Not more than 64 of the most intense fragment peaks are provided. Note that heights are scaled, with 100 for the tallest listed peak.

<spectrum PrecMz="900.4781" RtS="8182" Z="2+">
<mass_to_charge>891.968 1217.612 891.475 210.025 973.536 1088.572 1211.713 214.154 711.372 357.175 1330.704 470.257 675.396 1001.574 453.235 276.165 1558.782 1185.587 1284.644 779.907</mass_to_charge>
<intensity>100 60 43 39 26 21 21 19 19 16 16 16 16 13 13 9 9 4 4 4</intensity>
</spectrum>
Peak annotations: 276.17 -> y2 +TR | 973.54 -> y9 | 1088.57 -> y10 +D | 1217.61 -> y11 +E | 1330.70 -> y12 +I | 1558.78 -> y14 +DL | 779.91 -> y14++ | 357.18 -> b3 +QID | 470.26 -> b4 +L | 453.24 -> b4-NH3 | 214.15 -> a2 | 891.48 -> precursor-H2O++ | 891.97 -> precursor-NH3++
Matches:
- QIDLIEDGGKVVQETR (90%)
Elemental formula: C76H130N22O28 | Monoisotopic mass: 1798.9425 Da | Intensity explained: 75% | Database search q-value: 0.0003 | Protein match: Aspartyl/glutamyl-tRNA(Asn/Gln) amidotransferase subunit B (gatB, Q88PC0) | Protein positions: 234-249 | Protein's organism: Pseudomonas putida | Measured neutral mass: 1798.942 Da

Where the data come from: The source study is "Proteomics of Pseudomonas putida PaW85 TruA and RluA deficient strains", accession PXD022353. The sample was taken from Pseudomonas putida KT2440. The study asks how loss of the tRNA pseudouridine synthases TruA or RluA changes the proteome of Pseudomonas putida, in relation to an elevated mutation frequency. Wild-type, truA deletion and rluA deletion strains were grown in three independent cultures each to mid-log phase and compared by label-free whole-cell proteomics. Sample conditions: strain: PaW85 (KT2440 isogenic); material: whole cells; genotype: rluA deletion; medium: M9 glucose + casamino acids; time: mid-log phase. The enzyme used for digestion was trypsin. Spectra from LTQ Orbitrap XL.